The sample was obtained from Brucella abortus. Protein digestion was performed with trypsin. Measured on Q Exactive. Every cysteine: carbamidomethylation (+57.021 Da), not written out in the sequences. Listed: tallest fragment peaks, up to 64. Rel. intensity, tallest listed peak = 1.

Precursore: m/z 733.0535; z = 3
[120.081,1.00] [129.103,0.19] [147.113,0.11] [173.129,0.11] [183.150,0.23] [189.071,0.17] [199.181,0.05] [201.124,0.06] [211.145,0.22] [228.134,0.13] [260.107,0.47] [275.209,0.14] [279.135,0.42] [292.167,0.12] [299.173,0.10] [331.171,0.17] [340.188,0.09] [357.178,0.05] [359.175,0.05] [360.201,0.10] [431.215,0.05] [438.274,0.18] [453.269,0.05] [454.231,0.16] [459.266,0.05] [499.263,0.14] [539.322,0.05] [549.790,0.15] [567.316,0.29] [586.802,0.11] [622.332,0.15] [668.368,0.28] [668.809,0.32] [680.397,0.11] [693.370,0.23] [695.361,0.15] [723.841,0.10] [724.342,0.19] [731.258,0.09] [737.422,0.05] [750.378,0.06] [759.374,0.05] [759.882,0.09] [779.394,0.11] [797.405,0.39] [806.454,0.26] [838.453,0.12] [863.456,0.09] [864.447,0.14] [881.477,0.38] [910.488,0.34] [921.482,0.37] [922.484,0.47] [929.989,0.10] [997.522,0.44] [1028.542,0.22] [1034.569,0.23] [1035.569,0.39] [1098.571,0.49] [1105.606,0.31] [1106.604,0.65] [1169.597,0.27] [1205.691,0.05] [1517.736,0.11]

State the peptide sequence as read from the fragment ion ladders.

With a charge of 3+, the precursor at m/z 733.0535 amounts to 2196.139 Da as a neutral molecule.

From the C-terminus, the y series, with water plus one proton (19.018) as its origin:
y1 147.113: +128.095 = K
y2 275.209: +128.096 = K
y3 438.274: +163.065 = Y
y5 668.368: +230.094 = perhaps E + T, or M + V (order unknown)
y6 797.405: +129.037 = E
y7 910.488: +113.083 = L/I
y8 997.522: +87.034 = S
y9 1098.571: +101.049 = T
y10 1169.597: +71.026 = A
y(n) 1517.736: +348.139 = a gap, not read here
Remainder from the last y ion to MH+: 679.41 = a gap, not read here

b ions, from the N-terminus, starting at a proton (1.007):
b2 211.145: +210.138 = perhaps L/I + P (order unknown)
b4 453.269: +242.124 = perhaps E + L/I, or K + N (order unknown)
b5 567.316: +114.047 = N
b6 680.397: +113.081 = L/I
b7 737.422: +57.025 = G
b9 881.477: +144.055 = perhaps G + S (order unknown)
b10 1028.542: +147.065 = F

Together the steps give <210.138><242.124>NLG<144.055>FATSLE<230.094>YKK, with each open stretch written as its mass. Read L as L or I.

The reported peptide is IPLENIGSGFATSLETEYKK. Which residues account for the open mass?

210.138: IP, 210.137 by calculation
242.124: LE, 242.127 by calculation
144.055: SG, 144.053 by calculation
230.094: TE, 230.090 by calculation
The whole peptide comes to 2196.131 Da, against 2196.139 measured.

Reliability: 99%
Assignments:
y1 147.113
y2 275.209
y3 438.274
y5 668.368
y6 797.405
y7 910.488
y8 997.522
y8^2 499.263
y9 1098.571
y9^2 549.790
y10 1169.597
y14 1517.736
y14^2 759.374
y19^3 695.361
b2 211.145
b4 453.269
b5 567.316
b6 680.397
b7 737.422
b9 881.477
b10 1028.542
y1-H2O 129.103
y6-H2O 779.394
y14-H2O^2 750.378
b8-H2O 806.454
b9-H2O 863.456
b9-NH3 864.447
a2 183.150
a5 539.322
int. SL-CO 173.129
int. SL 201.124
int. NI 228.134
int. YK 292.167
int. PLE 340.188
int. LEN 357.178
int. TSLE 431.215
int. PLEN 454.231
imm. F 120.081